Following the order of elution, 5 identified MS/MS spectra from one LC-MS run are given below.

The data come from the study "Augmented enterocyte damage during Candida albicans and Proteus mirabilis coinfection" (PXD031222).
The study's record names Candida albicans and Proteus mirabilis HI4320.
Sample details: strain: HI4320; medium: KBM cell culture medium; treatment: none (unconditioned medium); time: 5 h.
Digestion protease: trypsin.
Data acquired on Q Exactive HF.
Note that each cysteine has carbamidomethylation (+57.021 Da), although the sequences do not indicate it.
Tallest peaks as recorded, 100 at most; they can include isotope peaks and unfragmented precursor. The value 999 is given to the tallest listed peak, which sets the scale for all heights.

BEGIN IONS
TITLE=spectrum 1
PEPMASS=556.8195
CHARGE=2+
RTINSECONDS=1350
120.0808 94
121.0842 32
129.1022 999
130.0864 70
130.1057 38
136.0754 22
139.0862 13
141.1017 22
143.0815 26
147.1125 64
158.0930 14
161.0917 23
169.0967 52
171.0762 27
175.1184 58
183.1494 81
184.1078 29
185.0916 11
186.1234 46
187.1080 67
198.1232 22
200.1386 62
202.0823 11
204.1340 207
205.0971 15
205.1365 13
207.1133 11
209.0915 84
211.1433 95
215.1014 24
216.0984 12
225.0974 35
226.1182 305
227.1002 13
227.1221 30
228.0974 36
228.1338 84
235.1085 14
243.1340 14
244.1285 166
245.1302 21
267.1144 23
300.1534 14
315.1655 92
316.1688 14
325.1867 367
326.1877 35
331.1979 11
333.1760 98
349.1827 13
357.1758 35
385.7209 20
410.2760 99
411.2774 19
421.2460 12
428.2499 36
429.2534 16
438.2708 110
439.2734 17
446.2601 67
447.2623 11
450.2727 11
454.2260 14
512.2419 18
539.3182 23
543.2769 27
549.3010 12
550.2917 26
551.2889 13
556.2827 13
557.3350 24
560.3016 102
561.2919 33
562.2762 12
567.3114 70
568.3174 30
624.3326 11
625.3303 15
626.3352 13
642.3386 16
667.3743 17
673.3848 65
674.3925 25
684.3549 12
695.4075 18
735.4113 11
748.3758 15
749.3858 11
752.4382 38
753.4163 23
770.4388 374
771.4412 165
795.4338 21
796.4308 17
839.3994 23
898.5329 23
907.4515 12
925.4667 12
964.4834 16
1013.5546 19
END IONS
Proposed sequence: VDKPLNIEGK
Estimated confidence: very high
Modified residues: none | Calculated mass: 1111.6237 Da | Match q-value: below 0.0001 | Protein: Signal recognition particle receptor FtsY (ftsY, B4EX04)
Fragment matches: y1-H2O = 129.1022 | y1-NH3 = 130.0864 | y1-H2O isotope = 130.1057 | y1 = 147.1125 | y2-H2O = 186.1234 | a2 = 187.1080 | y2 = 204.1340 | y2 isotope = 205.1365 | b2 = 215.1014 | IEG internal = 300.1534 | y3-H2O = 315.1655 | y3-H2O isotope = 316.1688 | b3-H2O = 325.1867 | b3-H2O isotope = 326.1877 | y3 = 333.1760 | NIE internal = 357.1758 | y7 2+ = 385.7209 | y4-H2O = 428.2499 | y4-H2O isotope = 429.2534 | PLNI internal = 438.2708 | PLNI internal isotope = 439.2734 | y4 = 446.2601 | y4 isotope = 447.2623 | y5-NH3 = 543.2769 | y5 = 560.3016 | PLNIE internal = 567.3114 | PLNIE internal isotope = 568.3174 | PLNIEG internal = 624.3326 | b6 = 667.3743 | y6 = 673.3848 | y6 isotope = 674.3925 | y7-NH3 = 753.4163 | y7 = 770.4388 | y7 isotope = 771.4412 | y8 = 898.5329 | y9 = 1013.5546

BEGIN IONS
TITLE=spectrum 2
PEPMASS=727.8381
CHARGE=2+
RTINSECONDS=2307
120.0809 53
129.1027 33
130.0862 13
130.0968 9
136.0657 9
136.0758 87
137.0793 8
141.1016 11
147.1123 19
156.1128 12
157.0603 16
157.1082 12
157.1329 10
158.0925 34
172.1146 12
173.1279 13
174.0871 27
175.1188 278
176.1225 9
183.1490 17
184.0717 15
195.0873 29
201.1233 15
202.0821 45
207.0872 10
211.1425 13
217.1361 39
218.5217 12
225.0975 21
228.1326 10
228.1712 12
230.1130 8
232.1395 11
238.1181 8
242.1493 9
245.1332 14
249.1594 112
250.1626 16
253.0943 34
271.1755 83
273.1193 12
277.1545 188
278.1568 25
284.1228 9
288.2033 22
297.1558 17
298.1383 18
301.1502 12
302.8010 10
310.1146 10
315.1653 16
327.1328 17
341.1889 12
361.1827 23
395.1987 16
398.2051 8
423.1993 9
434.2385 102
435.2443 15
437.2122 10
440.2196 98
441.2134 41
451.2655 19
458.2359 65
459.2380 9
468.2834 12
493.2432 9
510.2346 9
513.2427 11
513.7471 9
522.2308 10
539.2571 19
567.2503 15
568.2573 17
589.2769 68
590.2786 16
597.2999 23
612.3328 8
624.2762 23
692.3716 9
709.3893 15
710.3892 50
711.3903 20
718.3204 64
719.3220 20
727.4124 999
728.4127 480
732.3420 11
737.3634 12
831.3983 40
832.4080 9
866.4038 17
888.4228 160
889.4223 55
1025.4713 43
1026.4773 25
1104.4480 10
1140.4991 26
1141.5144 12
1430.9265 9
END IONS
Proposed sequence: NSLDHGIEMPADR
Estimated confidence: very high
Modified residues: none | Calculated mass: 1453.6620 Da | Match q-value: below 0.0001 | Protein: Chemotaxis protein CheA (cheA, B4EYQ3)
Fragment matches: y1-H2O = 157.1082 | y1-NH3 = 158.0925 | SL-CO internal = 173.1279 | a2 = 174.0871 | y1 = 175.1188 | y1 isotope = 176.1225 | b2-H2O = 184.0717 | HG internal = 195.0873 | SL internal = 201.1233 | b2 = 202.0821 | DH-CO internal = 225.0975 | DH internal = 253.0943 | y2-NH3 = 273.1193 | PAD internal = 284.1228 | b3-H2O = 297.1558 | b3-NH3 = 298.1383 | DHG internal = 310.1146 | b3 = 315.1653 | y3 = 361.1827 | LDHG internal = 423.1993 | HGIE internal = 437.2122 | y4-H2O = 440.2196 | y4-NH3 = 441.2134 | y4 = 458.2359 | y4 isotope = 459.2380 | y9 2+ = 513.2427 | y9 2+ isotope = 513.7471 | a5 = 539.2571 | b5 = 567.2503 | y5 = 589.2769 | y5 isotope = 590.2786 | b6 = 624.2762 | y6 = 718.3204 | y6 isotope = 719.3220 | b7 = 737.3634 | y7 = 831.3983 | y7 isotope = 832.4080 | b8 = 866.4038 | y8 = 888.4228 | y8 isotope = 889.4223 | y9 = 1025.4713 | y9 isotope = 1026.4773 | y10 = 1140.4991

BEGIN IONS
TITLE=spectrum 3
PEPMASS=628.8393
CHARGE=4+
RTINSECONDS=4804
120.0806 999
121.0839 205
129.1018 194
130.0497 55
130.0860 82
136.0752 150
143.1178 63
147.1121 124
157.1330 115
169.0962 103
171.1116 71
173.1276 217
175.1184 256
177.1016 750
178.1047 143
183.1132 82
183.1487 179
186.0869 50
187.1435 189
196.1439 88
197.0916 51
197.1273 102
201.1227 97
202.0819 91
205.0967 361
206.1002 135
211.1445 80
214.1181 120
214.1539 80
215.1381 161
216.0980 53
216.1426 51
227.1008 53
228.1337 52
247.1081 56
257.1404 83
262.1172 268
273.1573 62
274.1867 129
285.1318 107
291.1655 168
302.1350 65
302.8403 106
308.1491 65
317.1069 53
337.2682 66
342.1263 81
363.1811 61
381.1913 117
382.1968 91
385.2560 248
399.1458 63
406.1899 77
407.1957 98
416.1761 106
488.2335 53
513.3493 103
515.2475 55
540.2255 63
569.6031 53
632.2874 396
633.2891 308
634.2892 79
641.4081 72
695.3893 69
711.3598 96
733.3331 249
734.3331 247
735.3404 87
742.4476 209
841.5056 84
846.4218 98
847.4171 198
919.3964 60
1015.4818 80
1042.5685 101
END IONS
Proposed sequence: VNSDVLTVATVNSQDQVTQKPLR
Estimated confidence: high
Modified residues: none | Calculated mass: 2511.3293 Da | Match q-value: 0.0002 | Protein: DNA-binding protein Fis (fis, B4EX21)
Fragment matches: y1 = 175.1184 | b2-NH3 = 197.0916 | b2 = 214.1181 | a3 = 273.1573 | y3 = 385.2560 | b4-NH3 = 399.1458 | b4 = 416.1761 | y4 = 513.3493 | b5 = 515.2475 | y5 = 641.4081 | b7-H2O = 711.3598
Likely also present: GFGFITPEDGSK, 2+, precursor 627.80. Ions: y1 = 147.1121 | b2 = 205.0967 | b3 = 262.1172 | y3 = 291.1655 | y4 = 406.1899 | y6 = 632.2874 | y7 = 733.3331 | y8 = 846.4218

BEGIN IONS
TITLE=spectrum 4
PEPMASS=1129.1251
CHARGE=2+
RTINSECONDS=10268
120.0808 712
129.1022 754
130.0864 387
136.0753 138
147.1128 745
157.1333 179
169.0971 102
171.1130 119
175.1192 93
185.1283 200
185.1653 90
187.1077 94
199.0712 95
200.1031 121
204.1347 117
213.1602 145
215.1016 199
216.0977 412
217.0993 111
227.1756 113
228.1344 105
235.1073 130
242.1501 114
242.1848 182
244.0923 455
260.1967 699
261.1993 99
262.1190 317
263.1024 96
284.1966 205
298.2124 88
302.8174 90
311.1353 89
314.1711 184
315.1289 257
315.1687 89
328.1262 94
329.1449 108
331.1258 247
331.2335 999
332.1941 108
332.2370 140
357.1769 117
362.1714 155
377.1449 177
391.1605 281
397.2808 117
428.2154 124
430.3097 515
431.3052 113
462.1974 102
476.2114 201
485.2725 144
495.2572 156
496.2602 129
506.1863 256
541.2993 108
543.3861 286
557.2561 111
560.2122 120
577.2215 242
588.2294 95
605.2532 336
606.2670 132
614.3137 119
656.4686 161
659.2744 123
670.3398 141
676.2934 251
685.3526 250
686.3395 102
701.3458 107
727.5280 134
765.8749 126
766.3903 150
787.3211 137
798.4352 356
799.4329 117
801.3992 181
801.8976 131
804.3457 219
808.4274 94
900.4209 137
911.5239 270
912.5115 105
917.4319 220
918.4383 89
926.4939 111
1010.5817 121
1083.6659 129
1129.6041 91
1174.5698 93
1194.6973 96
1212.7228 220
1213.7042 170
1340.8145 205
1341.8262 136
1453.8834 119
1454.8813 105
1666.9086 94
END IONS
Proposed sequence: VDFNEAQLKENLEALLVALK
Estimated confidence: very high
Modified residues: none | Calculated mass: 2256.2365 Da | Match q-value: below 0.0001 | Protein: Large ribosomal subunit protein uL1 (rplA, B4EYV2)
Fragment matches: imm(F) = 120.0808 | y1-H2O = 129.1022 | y1-NH3 = 130.0864 | y1 = 147.1128 | AL-CO internal = 157.1333 | VA internal = 171.1130 | AL internal = 185.1283 | LV-CO internal = 185.1653 | a2 = 187.1077 | AQ internal = 200.1031 | LV internal = 213.1602 | b2 = 215.1016 | NE-CO internal = 216.0977 | NE-CO internal isotope = 217.0993 | LL internal = 227.1756 | NL internal = 228.1344 | DF-CO internal = 235.1073 | QL internal = 242.1501 | y2-H2O = 242.1848 | NE internal = 244.0923 | y2 = 260.1967 | y2 isotope = 261.1993 | FN internal = 262.1190 | DF internal = 263.1024 | LVA internal = 284.1966 | ALL internal = 298.2124 | EAQ-H2O internal = 311.1353 | LEA internal = 314.1711 | NEA internal = 315.1289 | EAQ internal = 329.1449 | y3 = 331.2335 | y3 isotope = 332.2370 | ENL internal = 357.1769 | b3 = 362.1714 | DFN internal = 377.1449 | FNE internal = 391.1605 | ALLV internal = 397.2808 | NLEA internal = 428.2154 | FNEA internal = 462.1974 | b4 = 476.2114 | LKEN internal = 485.2725 | DFNE internal = 506.1863 | y5 = 543.3861 | b5-NH3 = 588.2294 | b5 = 605.2532 | y6 = 656.4686 | b6-NH3 = 659.2744 | b6 = 676.2934 | b12 2+ = 701.3458 | b13 2+ = 765.8749 | b7-NH3 = 787.3211 | b14 2+ = 801.3992 | b14 2+ isotope = 801.8976 | b7 = 804.3457 | b8-NH3 = 900.4209 | b8 = 917.4319 | b8 isotope = 918.4383 | y10 = 1083.6659 | b10 = 1174.5698 | y11-H2O = 1194.6973 | y11 = 1212.7228 | y12 = 1340.8145 | y12 isotope = 1341.8262 | y13 = 1453.8834 | y13 isotope = 1454.8813

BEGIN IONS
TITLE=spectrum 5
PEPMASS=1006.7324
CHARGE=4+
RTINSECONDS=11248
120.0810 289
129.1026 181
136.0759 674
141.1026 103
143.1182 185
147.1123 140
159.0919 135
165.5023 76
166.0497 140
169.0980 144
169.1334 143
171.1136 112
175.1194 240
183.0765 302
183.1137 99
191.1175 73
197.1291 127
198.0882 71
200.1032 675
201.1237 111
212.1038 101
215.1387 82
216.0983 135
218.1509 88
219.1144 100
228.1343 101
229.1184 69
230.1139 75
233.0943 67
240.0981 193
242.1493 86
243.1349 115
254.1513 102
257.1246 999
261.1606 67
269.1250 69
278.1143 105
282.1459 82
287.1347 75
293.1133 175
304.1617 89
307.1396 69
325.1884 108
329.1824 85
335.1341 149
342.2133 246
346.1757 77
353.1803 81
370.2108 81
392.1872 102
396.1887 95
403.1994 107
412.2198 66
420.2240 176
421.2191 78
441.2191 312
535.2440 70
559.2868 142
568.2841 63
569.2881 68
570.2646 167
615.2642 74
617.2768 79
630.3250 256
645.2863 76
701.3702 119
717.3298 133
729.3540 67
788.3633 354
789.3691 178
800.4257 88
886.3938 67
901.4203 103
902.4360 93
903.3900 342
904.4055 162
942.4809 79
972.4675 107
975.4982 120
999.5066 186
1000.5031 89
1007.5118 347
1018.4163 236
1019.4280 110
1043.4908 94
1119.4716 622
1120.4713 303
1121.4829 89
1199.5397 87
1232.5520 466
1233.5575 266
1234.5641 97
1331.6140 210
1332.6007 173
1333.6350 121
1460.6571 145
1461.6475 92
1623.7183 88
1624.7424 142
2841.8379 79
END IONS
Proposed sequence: AQGIGGYGLSLAEEYHQQLVNTAYEVLTDDAFEHER
Estimated confidence: high
Modified residues: none | Calculated mass: 4022.8923 Da | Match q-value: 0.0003 | Protein: Glutamate--cysteine ligase (gshA, B4EUV9)
Fragment matches: imm(F) = 120.0810 | imm(Y) = 136.0759 | GI-CO internal = 143.1182 | GI internal = 171.1136 | y1 = 175.1194 | b2-NH3 = 183.0765 | LS-H2O internal = 183.1137 | AF-CO internal = 191.1175 | LT-H2O internal = 197.1291 | NT-H2O internal = 198.0882 | b2 = 200.1032 | LS internal = 201.1237 | LT internal = 215.1387 | NT internal = 216.0983 | AF internal = 219.1144 | GIG internal = 228.1343 | EV internal = 229.1184 | b3-NH3 = 240.0981 | QL internal = 242.1493 | b3 = 257.1246 | GGY internal = 278.1143 | y2-NH3 = 287.1347 | EY internal = 293.1133 | y2 = 304.1617 | GGYG internal = 335.1341 | a4 = 342.2133 | b4-NH3 = 353.1803 | b4 = 370.2108 | y3 = 441.2191 | y4 = 570.2646 | y5 = 717.3298 | y6 = 788.3633 | y6 isotope = 789.3691 | y7 = 903.3900 | b11-H2O = 999.5066 | b11-H2O isotope = 1000.5031 | y8 = 1018.4163 | y8 isotope = 1019.4280 | y9 = 1119.4716 | y9 isotope = 1120.4713 | y9 2nd isotope = 1121.4829 | y10 = 1232.5520 | y10 isotope = 1233.5575 | y10 2nd isotope = 1234.5641 | y11 = 1331.6140 | y12 = 1460.6571 | y13 = 1623.7183